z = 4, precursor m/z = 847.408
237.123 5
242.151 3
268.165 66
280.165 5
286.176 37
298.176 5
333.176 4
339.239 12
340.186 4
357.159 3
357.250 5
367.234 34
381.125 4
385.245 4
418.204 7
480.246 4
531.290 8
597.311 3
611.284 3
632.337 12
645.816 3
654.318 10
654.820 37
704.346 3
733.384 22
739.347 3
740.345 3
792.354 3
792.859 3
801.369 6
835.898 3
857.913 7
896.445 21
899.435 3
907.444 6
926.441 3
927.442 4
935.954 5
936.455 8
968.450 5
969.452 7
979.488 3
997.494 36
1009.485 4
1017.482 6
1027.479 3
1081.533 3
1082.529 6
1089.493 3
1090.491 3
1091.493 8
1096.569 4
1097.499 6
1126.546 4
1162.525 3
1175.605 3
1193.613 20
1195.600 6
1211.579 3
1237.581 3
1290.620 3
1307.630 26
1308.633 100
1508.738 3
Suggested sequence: TKHEN[-17.0265]SVFTVMENTLVGYC[+57.0215]PVTYTTLNER (likely)
Observed mass: 3385.603 Da
Fragment assignments: 280.165 = int PVT-H2O, 298.176 = int PVT, 357.159 = int C[+57.0215]PV, 381.125 = int GYC[+57.0215], 418.204 = y3, 531.290 = y4, 597.311 = y10++, 632.337 = y5, 733.384 = y6, 792.354 = b14-H2O++, 792.859 = b14-NH3++, 801.369 = b14++, 857.913 = b15++, 896.445 = y7, 907.444 = b16++, 926.441 = b8, 927.442 = b17-NH3++, 935.954 = b17++, 936.455 = b17++ 13C, 979.488 = y8-H2O, 997.494 = y8, 1009.485 = b9-H2O, 1017.482 = b18++, 1027.479 = b9, 1096.569 = y9, 1097.499 = b19++, 1126.546 = b10, 1175.605 = y10-H2O, 1193.613 = y10, 1237.581 = b22-NH3++

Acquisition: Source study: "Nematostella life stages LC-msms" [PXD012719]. The biological source of the sample is Nematostella vectensis. Digestion of the proteins employed trypsin. Peptides were fragmented with HCD and the spectra were recorded on Q Exactive.